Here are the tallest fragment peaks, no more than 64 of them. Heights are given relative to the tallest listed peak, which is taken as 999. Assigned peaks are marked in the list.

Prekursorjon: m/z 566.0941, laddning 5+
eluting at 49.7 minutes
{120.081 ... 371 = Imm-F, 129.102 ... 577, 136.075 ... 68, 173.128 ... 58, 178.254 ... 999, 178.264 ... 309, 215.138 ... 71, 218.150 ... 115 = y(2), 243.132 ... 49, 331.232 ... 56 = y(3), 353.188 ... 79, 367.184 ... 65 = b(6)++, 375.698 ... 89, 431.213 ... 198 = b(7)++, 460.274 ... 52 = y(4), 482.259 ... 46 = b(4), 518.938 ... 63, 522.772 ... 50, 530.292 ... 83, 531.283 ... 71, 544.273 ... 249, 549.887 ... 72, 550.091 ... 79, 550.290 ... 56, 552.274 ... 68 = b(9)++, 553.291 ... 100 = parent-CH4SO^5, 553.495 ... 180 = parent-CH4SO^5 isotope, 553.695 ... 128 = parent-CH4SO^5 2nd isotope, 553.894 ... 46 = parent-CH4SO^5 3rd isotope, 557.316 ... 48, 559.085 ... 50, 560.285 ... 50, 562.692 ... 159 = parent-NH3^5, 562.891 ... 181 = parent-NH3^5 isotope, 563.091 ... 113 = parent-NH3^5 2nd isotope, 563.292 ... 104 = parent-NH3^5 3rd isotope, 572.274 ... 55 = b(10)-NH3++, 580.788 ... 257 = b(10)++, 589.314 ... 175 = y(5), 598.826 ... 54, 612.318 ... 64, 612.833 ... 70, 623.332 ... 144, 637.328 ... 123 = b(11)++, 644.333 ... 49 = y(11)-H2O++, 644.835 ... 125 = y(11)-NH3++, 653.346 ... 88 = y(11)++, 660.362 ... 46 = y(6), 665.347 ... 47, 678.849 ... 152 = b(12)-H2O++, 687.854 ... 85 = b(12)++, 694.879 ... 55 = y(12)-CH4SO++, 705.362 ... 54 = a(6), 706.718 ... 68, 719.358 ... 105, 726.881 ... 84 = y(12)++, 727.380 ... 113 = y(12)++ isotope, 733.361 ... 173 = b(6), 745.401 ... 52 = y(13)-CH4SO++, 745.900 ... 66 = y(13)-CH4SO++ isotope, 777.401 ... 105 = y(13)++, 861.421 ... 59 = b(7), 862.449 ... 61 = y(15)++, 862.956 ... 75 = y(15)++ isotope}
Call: (pyro)-QEKLNHQLEGLTFQM(ox)KKNAEELKA
How sure: secure
Modifications: cyclisation to pyroglutamate on the N-terminus and oxidation on M15
Molecular formula: C123H200N34O40S
Mass error: -1.4 ppm
Intensity explained: 52%
Cleavages seen: 13 of 23
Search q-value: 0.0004
Source protein: Apolipoprotein A-IV (APOA4, P06727)
Taxon: Homo sapiens
Measured neutral mass: 2825.434 Da

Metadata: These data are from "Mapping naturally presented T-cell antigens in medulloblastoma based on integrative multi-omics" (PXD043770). Sampled organism(s): Homo sapiens. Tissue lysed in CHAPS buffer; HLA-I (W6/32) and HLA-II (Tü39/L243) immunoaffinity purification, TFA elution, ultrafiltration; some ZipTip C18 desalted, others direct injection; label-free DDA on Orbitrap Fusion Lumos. Sample details: material: brain tumor tissue; clinical group: medulloblastoma; extract: HLA class II immunoprecipitation (Tü39 and L243). Was there a digestion step? No, the peptides were measured without protease treatment. Fragmentation: HCD; instrument: Orbitrap Fusion Lumos.